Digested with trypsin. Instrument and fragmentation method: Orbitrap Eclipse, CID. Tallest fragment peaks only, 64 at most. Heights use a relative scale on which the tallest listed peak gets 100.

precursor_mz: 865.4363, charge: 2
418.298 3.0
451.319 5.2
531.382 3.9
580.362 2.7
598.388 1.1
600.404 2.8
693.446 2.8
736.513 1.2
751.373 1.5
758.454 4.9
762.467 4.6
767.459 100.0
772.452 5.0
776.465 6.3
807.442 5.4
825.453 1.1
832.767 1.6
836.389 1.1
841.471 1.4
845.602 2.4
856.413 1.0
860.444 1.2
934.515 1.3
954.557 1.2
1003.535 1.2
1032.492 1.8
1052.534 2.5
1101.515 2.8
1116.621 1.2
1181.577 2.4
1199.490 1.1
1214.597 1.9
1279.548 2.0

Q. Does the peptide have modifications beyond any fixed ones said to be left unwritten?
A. Affirmative: a TMTpro tag on the N-terminus, phosphorylation on S3, phosphorylation on S6 and a TMTpro tag on K9.

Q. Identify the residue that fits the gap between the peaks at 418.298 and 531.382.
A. Taking the difference yields 113.084, in agreement with leucine or isoleucine (L/I), residue mass 113.084.

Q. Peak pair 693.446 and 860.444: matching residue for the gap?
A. Peak-to-peak difference 166.998; matches serine (S) with phosphorylation, residue mass 166.998.

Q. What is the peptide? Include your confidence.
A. [TMTpro]-LLS[Phospho]GDS[Phospho]IEK[TMTpro] (confident)

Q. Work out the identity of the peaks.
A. 418.298: b1; 451.319: y1; 531.382: b2; 580.362: y2; 600.404: b3-H3PO4; 693.446: y3; 762.467: y4-H3PO4; 772.452: b5-H3PO4; 860.444: y4; 934.515: y6-H3PO4; 1032.492: y6; 1052.534: b7-H3PO4; 1101.515: y7-H3PO4; 1181.577: b8-H3PO4; 1199.490: y7; 1214.597: y8-H3PO4; 1279.548: b8

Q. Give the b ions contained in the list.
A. b1, b2 and b8.